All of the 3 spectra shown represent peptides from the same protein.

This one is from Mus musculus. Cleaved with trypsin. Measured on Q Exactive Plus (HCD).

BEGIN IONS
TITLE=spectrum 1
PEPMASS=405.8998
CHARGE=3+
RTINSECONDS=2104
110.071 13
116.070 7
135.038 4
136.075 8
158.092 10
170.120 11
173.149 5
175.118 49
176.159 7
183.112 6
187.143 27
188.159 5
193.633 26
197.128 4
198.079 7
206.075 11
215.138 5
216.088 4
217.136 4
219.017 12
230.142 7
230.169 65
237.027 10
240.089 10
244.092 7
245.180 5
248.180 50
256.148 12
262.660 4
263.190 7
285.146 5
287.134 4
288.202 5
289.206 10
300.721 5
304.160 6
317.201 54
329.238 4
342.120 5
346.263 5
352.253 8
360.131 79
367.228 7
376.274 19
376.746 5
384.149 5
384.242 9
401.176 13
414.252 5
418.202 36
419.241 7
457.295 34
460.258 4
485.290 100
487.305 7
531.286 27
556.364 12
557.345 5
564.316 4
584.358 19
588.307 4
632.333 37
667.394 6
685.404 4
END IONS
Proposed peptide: [TMT6plex]-SPAVTLNER
Match confidence: confident
Ion assignments: 158.092 [y1-NH3], 175.118 [y1], 187.143 [int(TL-CO)], 197.128 [int(TL-H2O)], 215.138 [int(TL)], 230.169 [tag ion], 244.092 [int(NE)], 287.134 [y2-NH3], 289.206 [a1], 304.160 [y2], 317.201 [b1], 401.176 [y3-NH3], 414.252 [b2], 418.202 [y3], 457.295 [a3], 485.290 [b3], 531.286 [y4], 556.364 [a4], 584.358 [b4], 632.333 [y5], 667.394 [b5-H2O], 685.404 [b5]

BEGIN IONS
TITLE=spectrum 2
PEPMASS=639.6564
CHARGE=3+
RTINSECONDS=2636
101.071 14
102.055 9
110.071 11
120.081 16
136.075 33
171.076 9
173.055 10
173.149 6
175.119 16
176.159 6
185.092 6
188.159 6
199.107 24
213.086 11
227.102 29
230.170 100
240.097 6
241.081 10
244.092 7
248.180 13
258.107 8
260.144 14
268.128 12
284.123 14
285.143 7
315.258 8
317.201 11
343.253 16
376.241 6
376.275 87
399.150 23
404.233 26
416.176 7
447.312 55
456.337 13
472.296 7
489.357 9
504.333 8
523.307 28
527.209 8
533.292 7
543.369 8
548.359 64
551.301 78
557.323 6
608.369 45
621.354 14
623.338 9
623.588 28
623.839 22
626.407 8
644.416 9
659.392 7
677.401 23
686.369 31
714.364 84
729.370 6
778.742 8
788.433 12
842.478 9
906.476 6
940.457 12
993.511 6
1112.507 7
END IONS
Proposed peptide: [TMT6plex]-SSFYPEGDQETAK[TMT6plex]
Match confidence: confident
Ion assignments: 101.071 [imm. Q], 102.055 [imm. E], 120.081 [imm. F], 136.075 [imm. Y], 173.055 [int(GD)], 199.107 [int(PE-CO)], 227.102 [int(PE)], 230.170 [tag ion], 240.097 [int(QE-H2O)], 244.092 [int(DQ)], 258.107 [int(QE)], 284.123 [int(PEG)], 317.201 [b1], 376.241 [a2], 376.275 [y1], 399.150 [int(PEGD)], 404.233 [b2], 447.312 [y2], 523.307 [a3], 527.209 [int(PEGDQ)], 533.292 [b3-H2O], 548.359 [y3], 551.301 [b3], 659.392 [y4-H2O], 677.401 [y4], 686.369 [a4], 714.364 [b4], 788.433 [y5-NH3], 940.457 [b6], 1112.507 [b8]

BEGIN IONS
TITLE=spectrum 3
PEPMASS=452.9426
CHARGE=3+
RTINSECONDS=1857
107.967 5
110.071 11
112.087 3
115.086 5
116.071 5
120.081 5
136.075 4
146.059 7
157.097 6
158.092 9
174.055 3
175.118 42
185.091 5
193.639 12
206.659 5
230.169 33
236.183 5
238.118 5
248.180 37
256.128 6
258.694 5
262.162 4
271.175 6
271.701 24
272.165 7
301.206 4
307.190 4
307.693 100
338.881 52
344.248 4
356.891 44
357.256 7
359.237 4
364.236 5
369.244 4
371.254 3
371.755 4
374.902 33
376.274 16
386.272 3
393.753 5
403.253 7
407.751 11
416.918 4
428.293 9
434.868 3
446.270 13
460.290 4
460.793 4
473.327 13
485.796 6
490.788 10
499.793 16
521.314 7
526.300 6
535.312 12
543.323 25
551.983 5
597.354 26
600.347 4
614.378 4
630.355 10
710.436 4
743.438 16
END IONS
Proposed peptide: [TMT6plex]-RIDISPSALR
Match confidence: confident
Ion assignments: 112.087 [imm. R-NH3], 157.097 [int(SP-CO)], 158.092 [y1-NH3], 175.118 [y1], 185.091 [int(SP)], 193.639 [b1^2], 230.169 [tag ion], 238.118 [int(PSA-H2O)], 256.128 [int(PSA)], 271.175 [y2-NH3], 272.165 [y5^2], 307.693 [b3^2], 359.237 [y3], 364.236 [b4^2], 386.272 [b1], 407.751 [b5^2], 446.270 [y4], 490.788 [b7-H2O^2], 499.793 [b7^2], 526.300 [y5-NH3], 535.312 [b8^2], 543.323 [y5], 597.354 [b3-NH3], 614.378 [b3], 630.355 [y6], 710.436 [b4-NH3], 743.438 [y7]

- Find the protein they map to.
  Bcl-2-associated transcription factor 1 (Bclaf1, Q8K019).

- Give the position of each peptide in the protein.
  SSFYPEGDQETAK (318-330), SPAVTLNER (621-629), RIDISPSALR (652-661).

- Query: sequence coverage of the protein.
  The peptides include 32 of the 919 residues of the protein (3%).